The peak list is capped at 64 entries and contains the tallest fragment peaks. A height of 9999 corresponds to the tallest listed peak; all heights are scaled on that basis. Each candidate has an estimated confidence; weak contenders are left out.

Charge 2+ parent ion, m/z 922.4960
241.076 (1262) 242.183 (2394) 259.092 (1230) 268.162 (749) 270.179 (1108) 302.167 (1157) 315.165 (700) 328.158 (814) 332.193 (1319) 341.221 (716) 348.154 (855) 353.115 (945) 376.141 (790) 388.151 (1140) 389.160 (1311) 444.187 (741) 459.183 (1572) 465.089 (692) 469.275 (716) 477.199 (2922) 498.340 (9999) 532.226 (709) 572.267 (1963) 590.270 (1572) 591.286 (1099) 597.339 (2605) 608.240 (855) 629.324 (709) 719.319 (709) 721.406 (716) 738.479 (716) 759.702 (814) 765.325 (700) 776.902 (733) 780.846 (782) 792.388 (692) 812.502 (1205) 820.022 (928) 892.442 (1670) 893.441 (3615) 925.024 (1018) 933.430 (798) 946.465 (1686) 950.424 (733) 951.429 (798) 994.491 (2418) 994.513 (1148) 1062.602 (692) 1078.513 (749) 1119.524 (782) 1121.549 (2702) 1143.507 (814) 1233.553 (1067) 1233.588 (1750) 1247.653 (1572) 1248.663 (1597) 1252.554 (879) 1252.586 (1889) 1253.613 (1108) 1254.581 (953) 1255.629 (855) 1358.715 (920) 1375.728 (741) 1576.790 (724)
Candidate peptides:
  [Carbamidomethyl]-VLAQQGEYSEAIPILR 40%
Fragment ions: 242.18 -> a2+, 270.18 -> b2+, 341.22 -> b3+, 469.28 -> b4+, 498.34 -> y4+, 597.34 -> b5+, 946.47 -> b8+, 1233.59 -> b11+, 1247.65 -> y11+, 1248.66 -> y11+ isotope, 1358.72 -> y12-NH3+, 1375.73 -> y12+

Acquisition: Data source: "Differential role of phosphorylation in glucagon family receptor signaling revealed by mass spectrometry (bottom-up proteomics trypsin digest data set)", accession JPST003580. The sample derives from Homo sapiens. Sample conditions: strain: FreeStyle 293-F; material: cells; treatment: biotinylated GCGR agonist; dose: 1 µM; time: 10 min. The peptides result from digestion with trypsin.